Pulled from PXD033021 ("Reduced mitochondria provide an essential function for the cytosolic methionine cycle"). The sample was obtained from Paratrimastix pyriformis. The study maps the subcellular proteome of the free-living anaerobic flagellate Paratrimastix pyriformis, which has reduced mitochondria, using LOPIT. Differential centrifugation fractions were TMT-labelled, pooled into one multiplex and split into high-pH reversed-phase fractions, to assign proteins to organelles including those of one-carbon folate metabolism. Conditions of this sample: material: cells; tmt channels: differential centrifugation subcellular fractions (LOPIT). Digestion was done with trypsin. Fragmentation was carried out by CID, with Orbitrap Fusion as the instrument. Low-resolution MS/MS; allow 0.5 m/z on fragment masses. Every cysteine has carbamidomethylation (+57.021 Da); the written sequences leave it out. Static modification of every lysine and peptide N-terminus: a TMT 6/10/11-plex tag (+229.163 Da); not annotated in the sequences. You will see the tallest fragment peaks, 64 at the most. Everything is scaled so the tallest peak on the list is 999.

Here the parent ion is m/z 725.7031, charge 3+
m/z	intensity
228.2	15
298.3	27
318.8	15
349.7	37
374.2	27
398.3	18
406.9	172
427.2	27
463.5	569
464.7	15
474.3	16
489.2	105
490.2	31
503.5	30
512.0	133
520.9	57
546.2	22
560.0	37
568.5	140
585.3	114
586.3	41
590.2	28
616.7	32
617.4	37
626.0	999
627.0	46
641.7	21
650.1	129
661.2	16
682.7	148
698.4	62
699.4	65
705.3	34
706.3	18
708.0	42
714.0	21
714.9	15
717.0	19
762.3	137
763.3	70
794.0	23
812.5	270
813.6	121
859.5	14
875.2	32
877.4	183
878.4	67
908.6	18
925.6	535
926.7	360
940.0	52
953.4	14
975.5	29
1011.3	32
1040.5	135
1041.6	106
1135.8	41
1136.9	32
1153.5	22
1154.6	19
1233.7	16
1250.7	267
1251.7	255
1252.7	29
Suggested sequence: LNQLNLPLYDGDYEAAH, secure
Monoisotopic mass: 2174.0847 Da; Intensity explained: 84%; From protein: NADPH-dependent oxidoreductase (PAPYR_896, A0ABQ8UXJ1); Location: 40-56; Order taken from the database: L1-Q3, L4-N5, A15-H17
Fragment annotation:
y_3 298.3
y_4 427.2
y_5 590.2
y_6 705.3
y_7 762.3
y_8 877.4
y_9 1040.5
y_9(2+) 520.9
y_10 1153.5
y_11 1250.7
y_11(2+) 626.0
y_12(2+) 682.7
b_3 585.3
b_5 812.5
b_5(2+) 406.9
b_6 925.6
b_6(2+) 463.5
b_8 1135.8
b_9(2+) 650.1
b_13(2+) 875.2
b_7(2+) or y_9-H2O(2+) 512.0
b_8(2+) or y_10-H2O(2+) 568.5
b_3+i 586.3
y_6+i 706.3
y_7+i 763.3
b_5+i 813.6
y_8+i 878.4
b_6+i 926.7
y_9+i 1041.6
b_8+i 1136.9
y_10+i 1154.6
y_11+i 1251.7